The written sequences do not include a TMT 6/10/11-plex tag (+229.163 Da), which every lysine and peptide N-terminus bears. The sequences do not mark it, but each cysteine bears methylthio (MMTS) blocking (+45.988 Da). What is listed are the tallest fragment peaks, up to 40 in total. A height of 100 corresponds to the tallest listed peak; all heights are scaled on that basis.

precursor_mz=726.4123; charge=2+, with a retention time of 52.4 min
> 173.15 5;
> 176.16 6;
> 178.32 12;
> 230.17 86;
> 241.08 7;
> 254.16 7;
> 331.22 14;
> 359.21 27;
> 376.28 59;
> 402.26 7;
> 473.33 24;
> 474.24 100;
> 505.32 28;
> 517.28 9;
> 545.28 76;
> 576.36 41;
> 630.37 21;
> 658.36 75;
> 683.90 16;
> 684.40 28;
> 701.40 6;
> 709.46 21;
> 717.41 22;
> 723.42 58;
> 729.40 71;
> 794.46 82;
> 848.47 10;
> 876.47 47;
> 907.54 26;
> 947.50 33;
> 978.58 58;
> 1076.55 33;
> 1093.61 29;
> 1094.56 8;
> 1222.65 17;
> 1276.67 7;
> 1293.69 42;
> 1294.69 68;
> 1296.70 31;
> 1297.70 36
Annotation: [(376.28, "y1"), (505.32, "y2"), (576.36, "y3"), (723.42, "y4"), (794.46, "y5"), (907.54, "y6"), (978.58, "y7"), (1093.61, "y8"), (359.21, "b1"), (474.24, "b2"), (545.28, "b3"), (658.36, "b4"), (729.40, "b5"), (876.47, "b6"), (947.50, "b7"), (1076.55, "b8"), (331.22, "a1"), (517.28, "a3"), (630.37, "a4"), (701.40, "a5"), (848.47, "a6"), (717.41, "precursor-H2O 2+"), (230.17, "intact tag")]
Sequence: EDAIAFAEK (confident, 99%)
PTMs: only the fixed ones; Monoisotopic mass: 1450.8073 Da; Mass error: +1.9 ppm; Intensity explained: 75%; Bonds covered: 8 of 8; Source protein: NADH dehydrogenase [ubiquinone] iron-sulfur protein 4, mitochondrial (Ndufs4, Q9CXZ1)

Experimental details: Source organism: Mus musculus. Sample conditions: strain: C57BL/6J; material: quadriceps muscle; extract: TiO2 phosphopeptide enrichment (acetyl-lysine flow-through); sex: male; mixed groups: young, aged, aged + Corylin, pooled reference. Digestion protease: trypsin. Data were collected on Orbitrap Fusion Lumos.